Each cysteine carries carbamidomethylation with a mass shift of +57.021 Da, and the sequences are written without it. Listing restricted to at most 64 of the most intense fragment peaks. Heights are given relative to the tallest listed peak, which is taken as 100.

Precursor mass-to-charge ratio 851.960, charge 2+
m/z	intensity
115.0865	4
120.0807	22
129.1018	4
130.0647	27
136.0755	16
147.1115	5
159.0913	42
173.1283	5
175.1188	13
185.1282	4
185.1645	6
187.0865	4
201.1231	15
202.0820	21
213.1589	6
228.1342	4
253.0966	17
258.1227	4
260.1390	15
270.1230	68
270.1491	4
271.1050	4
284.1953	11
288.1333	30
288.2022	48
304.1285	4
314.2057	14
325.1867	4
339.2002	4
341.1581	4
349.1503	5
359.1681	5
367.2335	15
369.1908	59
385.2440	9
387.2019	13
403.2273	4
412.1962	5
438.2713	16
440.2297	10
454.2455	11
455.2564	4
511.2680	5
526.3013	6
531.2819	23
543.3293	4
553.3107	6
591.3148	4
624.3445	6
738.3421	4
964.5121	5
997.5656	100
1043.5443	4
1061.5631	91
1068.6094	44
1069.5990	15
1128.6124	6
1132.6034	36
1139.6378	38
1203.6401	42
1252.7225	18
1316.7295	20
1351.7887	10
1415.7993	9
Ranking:
1. WTVLAAPLLM[Oxidation]STDLR	99%
Modified residues: oxidation on M10
Chemical formula: C77H127N19O22S
Theoretical neutral mass: 1701.9124 Da
Organism: Homo sapiens
Precursor neutral mass: 1701.905 Da
Residues the ladder does not order: W1-T2, S11-T12
What each peak is: [(159.0913, "imm. W"), (173.1283, "internal TV-CO"), (175.1188, "y1"), (185.1282, "internal LA"), (185.1645, "internal VL-CO"), (201.1231, "internal TV"), (213.1589, "internal VL"), (260.1390, "a2"), (270.1230, "b2-H2O"), (284.1953, "internal VLA"), (288.1333, "b2"), (288.2022, "y2"), (314.2057, "internal TVL"), (369.1908, "b3-H2O"), (385.2440, "internal TVLA"), (387.2019, "b3"), (403.2273, "y3"), (531.2819, "y9²⁺"), (553.3107, "b5-H2O"), (591.3148, "y5"), (624.3445, "b6-H2O"), (738.3421, "y6"), (964.5121, "y8"), (997.5656, "y9-CH4SO"), (1043.5443, "y9-H2O"), (1061.5631, "y9"), (1068.6094, "y10-CH4SO"), (1132.6034, "y10"), (1139.6378, "y11-CH4SO"), (1203.6401, "y11"), (1252.7225, "y12-CH4SO"), (1316.7295, "y12"), (1351.7887, "y13-CH4SO"), (1415.7993, "y13")]

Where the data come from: Sample from Homo sapiens. The sample: material: urine; clinical group: healthy; extract: protein fraction (ultrafiltration retentate, digested); fraction: fraction 3-5; method: LC-MS/MS, Q Exactive. Fragmentation = HCD.